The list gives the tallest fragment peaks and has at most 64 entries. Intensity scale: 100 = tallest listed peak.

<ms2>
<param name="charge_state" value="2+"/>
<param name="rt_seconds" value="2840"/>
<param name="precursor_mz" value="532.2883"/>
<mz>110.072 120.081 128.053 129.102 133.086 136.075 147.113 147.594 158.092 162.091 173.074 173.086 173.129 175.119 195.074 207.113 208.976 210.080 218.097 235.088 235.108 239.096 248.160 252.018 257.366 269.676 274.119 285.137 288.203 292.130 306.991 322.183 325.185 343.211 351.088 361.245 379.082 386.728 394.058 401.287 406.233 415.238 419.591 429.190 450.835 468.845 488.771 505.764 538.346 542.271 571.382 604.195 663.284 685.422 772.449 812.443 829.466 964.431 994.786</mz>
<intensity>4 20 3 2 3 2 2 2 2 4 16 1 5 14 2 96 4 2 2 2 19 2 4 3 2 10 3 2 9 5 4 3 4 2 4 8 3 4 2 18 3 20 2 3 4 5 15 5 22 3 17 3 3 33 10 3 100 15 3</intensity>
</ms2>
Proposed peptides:
1. SFGSFHLIR | very high, 99%
Calculated monoisotopic mass: 1062.5611 Da
Precursor error: +0.9 ppm
Share of listed intensity explained: 74%
Backbone bonds with an ion: 8 of 8
Measured neutral mass: 1062.562 Da
Order not fixed by the main ion series: none
Labelled peaks:
m/z 175.119: y1 +R
m/z 288.203: y2 +I
m/z 401.287: y3 +L
m/z 538.346: y4 +H
m/z 269.676: y4^2+
m/z 685.422: y5 +F
m/z 343.211: y5^2+
m/z 772.449: y6 +S
m/z 386.728: y6^2+
m/z 829.466: y7 +G
m/z 415.238: y7^2+
m/z 488.771: y8^2+ +F
m/z 235.108: b2 +SF
m/z 292.130: b3 +G
m/z 663.284: b6 +SFH
m/z 158.092: y1-17
m/z 812.443: y7-17
m/z 406.233: y7-18^2+
m/z 274.119: b3-18
m/z 207.113: a2
m/z 285.137: internal-FH
m/z 429.190: internal-GSFH
m/z 110.072: imm. H
m/z 120.081: imm. F

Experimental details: The sample originates from Homo sapiens. For these spectra the fragmentation method was HCD.